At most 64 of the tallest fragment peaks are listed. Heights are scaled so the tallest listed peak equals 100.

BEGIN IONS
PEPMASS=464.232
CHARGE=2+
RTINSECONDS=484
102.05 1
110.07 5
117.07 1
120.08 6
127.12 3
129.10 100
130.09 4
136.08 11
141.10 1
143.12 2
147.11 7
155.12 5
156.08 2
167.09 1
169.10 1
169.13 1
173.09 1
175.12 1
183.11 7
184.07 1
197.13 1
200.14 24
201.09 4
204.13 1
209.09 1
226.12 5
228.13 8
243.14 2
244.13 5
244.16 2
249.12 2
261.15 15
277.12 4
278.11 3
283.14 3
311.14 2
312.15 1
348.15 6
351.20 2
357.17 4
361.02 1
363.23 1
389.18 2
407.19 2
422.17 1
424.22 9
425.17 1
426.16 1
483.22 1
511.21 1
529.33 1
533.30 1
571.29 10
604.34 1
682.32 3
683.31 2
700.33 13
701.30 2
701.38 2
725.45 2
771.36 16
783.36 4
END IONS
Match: (cam)-VAEFYNK - highly likely
Mods: carbamidomethylation on the N-terminus | Monoisotopic mass: 926.4498 Da | Intensity explained: 78% | Cleavages seen: 6 of 6 | Protein match: Isocitrate dehydrogenase [NADP], mitochondrial (idhM, Q75JR2) | Location: 420-426 | Taxon: Dictyostelium discoideum | Observed mass: 926.449 Da | Residues whose order the peaks leave open: none
Assigned peaks:
| m/z | ion |
|---|---|
| 129.10 | a1 |
| 200.14 | a2 |
| 771.36 | y6 |
| 261.15 | y2 |
| 700.33 | y5 |
| 136.08 | imm(Y) |
| 571.29 | y4 |
| 424.22 | y3 |
| 228.13 | b2 |
| 147.11 | y1 |
| 348.15 | internal-AEF |
| 120.08 | imm(F) |
| 244.13 | y2-NH3 |
| 130.09 | y1-NH3 |
| 357.17 | b3 |
| 201.09 | internal-AE |
| 277.12 | internal-EF |
| 682.32 | y5-H2O |
| 283.14 | internal-FY-CO |
| 278.11 | internal-YN |
| 249.12 | internal-EF-CO |
| 407.19 | y3-NH3 |
| 243.14 | y2-H2O |
| 311.14 | internal-FY |
| 102.05 | imm(E) |
| 173.09 | internal-AE-CO |

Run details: The study's record names Dictyostelium discoideum and Salmonella enterica subsp. enterica serovar Typhimurium str. 14028S. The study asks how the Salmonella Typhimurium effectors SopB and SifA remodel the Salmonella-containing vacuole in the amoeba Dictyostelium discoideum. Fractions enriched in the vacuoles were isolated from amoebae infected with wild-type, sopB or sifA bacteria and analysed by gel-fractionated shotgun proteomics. Recorded for this sample: fraction: gel slice 6. Protein digestion was performed with trypsin. Data were collected with HCD fragmentation on Q Exactive.